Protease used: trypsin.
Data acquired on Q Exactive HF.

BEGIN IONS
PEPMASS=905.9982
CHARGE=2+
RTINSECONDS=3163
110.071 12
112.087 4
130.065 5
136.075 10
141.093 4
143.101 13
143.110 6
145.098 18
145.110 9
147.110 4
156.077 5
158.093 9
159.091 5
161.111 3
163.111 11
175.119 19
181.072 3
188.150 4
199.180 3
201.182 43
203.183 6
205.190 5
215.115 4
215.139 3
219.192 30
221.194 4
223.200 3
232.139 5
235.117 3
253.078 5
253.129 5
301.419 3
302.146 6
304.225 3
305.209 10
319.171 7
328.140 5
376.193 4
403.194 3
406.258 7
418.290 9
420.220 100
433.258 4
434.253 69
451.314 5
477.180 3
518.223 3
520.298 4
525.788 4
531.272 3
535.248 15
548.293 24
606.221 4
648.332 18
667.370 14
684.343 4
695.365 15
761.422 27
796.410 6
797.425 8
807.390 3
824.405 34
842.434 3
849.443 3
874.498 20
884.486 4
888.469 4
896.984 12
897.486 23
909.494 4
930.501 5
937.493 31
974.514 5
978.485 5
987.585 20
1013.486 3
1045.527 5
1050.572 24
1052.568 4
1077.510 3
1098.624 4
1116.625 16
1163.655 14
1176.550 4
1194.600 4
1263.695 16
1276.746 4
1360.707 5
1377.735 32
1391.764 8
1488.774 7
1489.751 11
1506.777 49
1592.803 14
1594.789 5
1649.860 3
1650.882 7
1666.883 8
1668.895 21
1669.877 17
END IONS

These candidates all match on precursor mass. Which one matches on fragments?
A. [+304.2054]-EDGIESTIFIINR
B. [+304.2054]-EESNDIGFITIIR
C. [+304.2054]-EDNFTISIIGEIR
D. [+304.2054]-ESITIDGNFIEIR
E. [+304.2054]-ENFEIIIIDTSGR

Choice E ([+304.2054]-ENFEIIIIDTSGR). The b and y ion matches total 3 for A, 3 for B, 3 for C, 3 for D and 21 for E.

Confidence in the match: 99%
Annotated peaks: 175.119 y1, 232.139 y2, 319.171 y3, 420.220 y4, 535.248 y5, 648.332 y6, 761.422 y7, 874.498 y8, 987.585 y9, 1116.625 y10, 1263.695 y11, 1377.735 y12, 434.253 b1, 548.293 b2, 695.365 b3, 824.405 b4, 937.493 b5, 1050.572 b6, 1163.655 b7, 1276.746 b8, 1391.764 b9, 158.093 y1-17, 215.115 y2-17, 302.146 y3-17, 403.194 y4-17, 518.223 y5-17, 1098.624 y10-18, 1360.707 y12-17, 531.272 b2-17, 807.390 b4-17, 406.258 a1, 520.298 a2, 667.370 a3, 796.410 a4, 909.494 a5, 896.984 precursor-18(2+), 897.486 precursor-17(2+), 112.087 immonium R-17